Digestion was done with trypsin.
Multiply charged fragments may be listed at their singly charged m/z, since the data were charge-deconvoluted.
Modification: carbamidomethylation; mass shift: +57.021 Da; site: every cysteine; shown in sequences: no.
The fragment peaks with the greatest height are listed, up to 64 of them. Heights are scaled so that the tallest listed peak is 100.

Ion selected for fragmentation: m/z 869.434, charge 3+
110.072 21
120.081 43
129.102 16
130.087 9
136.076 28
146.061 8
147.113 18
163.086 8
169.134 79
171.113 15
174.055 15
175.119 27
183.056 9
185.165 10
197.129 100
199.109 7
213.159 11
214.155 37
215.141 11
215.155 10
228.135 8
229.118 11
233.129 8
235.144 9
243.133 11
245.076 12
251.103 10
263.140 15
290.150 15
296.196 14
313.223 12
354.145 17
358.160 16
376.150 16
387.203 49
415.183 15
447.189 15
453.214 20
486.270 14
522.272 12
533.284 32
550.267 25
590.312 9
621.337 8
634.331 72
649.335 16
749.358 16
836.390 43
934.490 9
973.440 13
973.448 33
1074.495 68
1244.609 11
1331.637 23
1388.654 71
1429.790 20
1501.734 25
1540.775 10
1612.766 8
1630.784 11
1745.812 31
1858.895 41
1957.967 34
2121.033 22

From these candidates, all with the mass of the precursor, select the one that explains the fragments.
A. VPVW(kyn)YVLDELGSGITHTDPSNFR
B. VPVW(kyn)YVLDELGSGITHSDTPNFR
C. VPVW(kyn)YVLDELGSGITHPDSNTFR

(B)

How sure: 0.90
Peak labels:
mz,ion
110.072,immonium H
120.081,immonium F
136.076,immonium Y
169.134,a2
171.113,internal-LG
175.119,y1
185.165,internal-VL-CO
197.129,b2
199.109,internal-TP
213.159,internal-VL
215.141,internal-IT
229.118,internal-LD
235.144,internal-YV-CO
243.133,internal-EL
245.076,internal-DE
263.140,internal-YV
290.150,internal-VW(kyn)
296.196,b3
354.145,internal-W(kyn)Y
358.160,internal-LDE
387.203,internal-PVW(kyn)
415.183,internal-DELG
453.214,internal-VW(kyn)Y
486.270,b4
533.284,y4
550.267,internal-PVW(kyn)Y
621.337,a5
634.331,y5
649.335,b5
749.358,y6
836.390,y7
973.448,y8
1074.495,y9
1244.609,y11
1331.637,y12
1388.654,y13
1501.734,y14
1612.766,y15-H2O
1630.784,y15
1745.812,y16
1858.895,y17
1957.967,y18
2121.033,y19